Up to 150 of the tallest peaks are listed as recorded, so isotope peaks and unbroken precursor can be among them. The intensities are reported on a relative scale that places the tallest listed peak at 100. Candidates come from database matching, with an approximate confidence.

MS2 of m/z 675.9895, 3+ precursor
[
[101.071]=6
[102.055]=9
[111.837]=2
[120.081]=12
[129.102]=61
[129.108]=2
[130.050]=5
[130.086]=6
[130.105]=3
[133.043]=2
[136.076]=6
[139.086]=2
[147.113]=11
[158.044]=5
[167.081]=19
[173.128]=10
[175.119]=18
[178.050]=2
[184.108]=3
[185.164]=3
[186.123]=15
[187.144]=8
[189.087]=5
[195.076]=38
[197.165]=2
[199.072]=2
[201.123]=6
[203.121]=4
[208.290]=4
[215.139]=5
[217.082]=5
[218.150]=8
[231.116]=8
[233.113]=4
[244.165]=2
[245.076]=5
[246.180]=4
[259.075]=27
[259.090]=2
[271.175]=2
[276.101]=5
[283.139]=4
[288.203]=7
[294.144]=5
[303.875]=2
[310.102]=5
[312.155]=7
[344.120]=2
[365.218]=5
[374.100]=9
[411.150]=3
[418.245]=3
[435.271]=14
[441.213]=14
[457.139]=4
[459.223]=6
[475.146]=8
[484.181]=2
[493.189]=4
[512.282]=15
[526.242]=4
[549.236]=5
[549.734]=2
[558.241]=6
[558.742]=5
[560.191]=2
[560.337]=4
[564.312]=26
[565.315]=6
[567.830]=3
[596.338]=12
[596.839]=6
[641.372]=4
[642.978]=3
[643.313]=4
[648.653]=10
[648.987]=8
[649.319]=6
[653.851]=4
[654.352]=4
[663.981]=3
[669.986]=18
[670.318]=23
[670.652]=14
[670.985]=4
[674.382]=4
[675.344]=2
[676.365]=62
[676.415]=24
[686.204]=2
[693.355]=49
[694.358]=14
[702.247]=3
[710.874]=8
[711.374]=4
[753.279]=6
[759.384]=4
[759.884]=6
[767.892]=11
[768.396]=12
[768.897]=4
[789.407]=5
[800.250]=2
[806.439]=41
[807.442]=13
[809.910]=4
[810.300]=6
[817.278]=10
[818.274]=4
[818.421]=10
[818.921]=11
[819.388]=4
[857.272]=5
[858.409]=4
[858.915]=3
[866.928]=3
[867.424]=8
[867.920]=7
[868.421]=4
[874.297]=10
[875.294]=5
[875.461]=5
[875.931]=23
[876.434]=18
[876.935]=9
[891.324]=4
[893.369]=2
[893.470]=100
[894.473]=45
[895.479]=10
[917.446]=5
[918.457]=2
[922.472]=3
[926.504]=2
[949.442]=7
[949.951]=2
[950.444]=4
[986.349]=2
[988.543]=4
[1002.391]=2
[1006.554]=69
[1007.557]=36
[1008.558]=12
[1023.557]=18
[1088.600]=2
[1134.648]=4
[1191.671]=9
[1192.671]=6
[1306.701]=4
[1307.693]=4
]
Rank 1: QM[+15.9949]DTNNDGKLSLEEFIR (prob. 0.99)
Mods: oxidation on M2
Precursor error: -0.3 ppm
What each peak is:
175.119  y1
288.203  y2
435.271  y3
564.312  y4
693.355  y5
806.439  y6
893.470  y7
1006.554  y8
1134.648  y9
567.830  y9++
1191.671  y10
596.338  y10++
1306.701  y11
653.851  y11++
710.874  y12++
767.892  y13++
818.421  y14++
875.931  y15++
949.442  y16++
276.101  b2
271.175  y2-NH3
418.245  y3-NH3
789.407  y6-NH3
875.461  y7-H2O
988.543  y8-H2O
759.384  y13-NH3++
809.910  y14-NH3++
866.928  y15-H2O++
867.424  y15-NH3++
917.446  y16-CH4SO++
259.075  b2-NH3
374.100  b3-NH3
475.146  b4-NH3
702.247  b6-H2O
817.278  b7-H2O
874.297  b8-H2O
1002.391  b9-H2O
558.241  b10-H2O++
101.071  a1
669.986  precursor-H2O+++
173.128  int(LS-CO)
186.123  int(GK)
189.087  int(DT-CO)
199.072  int(DT-H2O)
201.123  int(LS)
217.082  int(DT)
259.090  int(EE)
344.120  int(NND)
102.055  imm(E)
120.081  imm(F)
558.742  b10-H2O++ M+1
565.315  y4 M+1
596.839  y10++ M+1
654.352  y11++ M+1
670.318  precursor-H2O+++ M+1
670.652  precursor-H2O+++ M+2
670.985  precursor-H2O+++ M+3
694.358  y5 M+1
711.374  y12++ M+1
759.884  y13-NH3++ M+1
768.396  y13++ M+1
768.897  y13++ M+2
807.442  y6 M+1
818.274  b7-H2O M+1
818.921  y14++ M+1
867.920  y15-NH3++ M+1
868.421  y15-NH3++ M+2
875.294  b8-H2O M+1
876.434  y15++ M+1
876.935  y15++ M+2
894.473  y7 M+1
895.479  y7 M+2
949.951  y16++ M+1
950.444  y16++ M+2
1007.557  y8 M+1
1008.558  y8 M+2
1192.671  y10 M+1

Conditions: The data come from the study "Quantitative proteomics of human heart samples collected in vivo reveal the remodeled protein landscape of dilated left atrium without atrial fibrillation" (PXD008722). Source organism: Homo sapiens. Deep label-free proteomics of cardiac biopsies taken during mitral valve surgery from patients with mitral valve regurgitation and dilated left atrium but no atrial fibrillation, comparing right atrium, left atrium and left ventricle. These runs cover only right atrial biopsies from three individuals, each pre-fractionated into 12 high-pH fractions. Experimental condition: material: right atrium biopsy; clinical group: mitral valve regurgitation; fraction: 12. Digestion of the proteins employed trypsin. Recorded with HCD fragmentation (instrument: Q Exactive).